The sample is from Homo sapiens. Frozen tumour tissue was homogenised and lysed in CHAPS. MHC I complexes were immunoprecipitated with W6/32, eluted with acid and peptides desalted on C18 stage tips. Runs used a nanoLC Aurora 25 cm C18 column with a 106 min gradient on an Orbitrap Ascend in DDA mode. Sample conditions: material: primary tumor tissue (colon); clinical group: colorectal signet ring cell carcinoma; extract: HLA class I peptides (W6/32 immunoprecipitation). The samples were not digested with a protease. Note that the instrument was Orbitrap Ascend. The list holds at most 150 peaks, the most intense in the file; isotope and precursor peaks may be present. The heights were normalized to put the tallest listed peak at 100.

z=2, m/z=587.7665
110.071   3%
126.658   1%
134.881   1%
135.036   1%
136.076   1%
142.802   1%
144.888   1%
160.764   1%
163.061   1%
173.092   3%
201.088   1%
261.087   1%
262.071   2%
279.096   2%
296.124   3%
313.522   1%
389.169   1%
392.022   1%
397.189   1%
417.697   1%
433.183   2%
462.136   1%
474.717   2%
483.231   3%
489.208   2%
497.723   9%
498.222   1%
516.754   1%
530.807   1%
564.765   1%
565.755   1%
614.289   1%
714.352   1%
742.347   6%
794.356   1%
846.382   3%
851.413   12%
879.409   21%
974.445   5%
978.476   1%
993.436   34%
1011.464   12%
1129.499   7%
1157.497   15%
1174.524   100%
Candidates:
1. AEQERQHNY: confident, 99%
Elemental formula: C48H71N17O18
Precursor mass error: +1.8 ppm
Backbone bonds with an ion: 5 of 8
Source protein: Pre-mRNA-processing-splicing factor 8 (PRPF8, Q6P2Q9)
Protein positions: 786-794
Protein's organism: Homo sapiens
Order not fixed by the main ion series: A1-E2, E4-R5, N8-Y9
Explained peaks: [(296.124, "y2"), (433.183, "y3"), (846.382, "y6"), (974.445, "y7"), (201.088, "b2"), (614.289, "b5"), (742.347, "b6"), (879.409, "b7"), (279.096, "y2-NH3"), (173.092, "a2"), (714.352, "a6"), (851.413, "a7"), (1174.524, "precursor"), (110.071, "imm. H"), (136.076, "imm. Y")]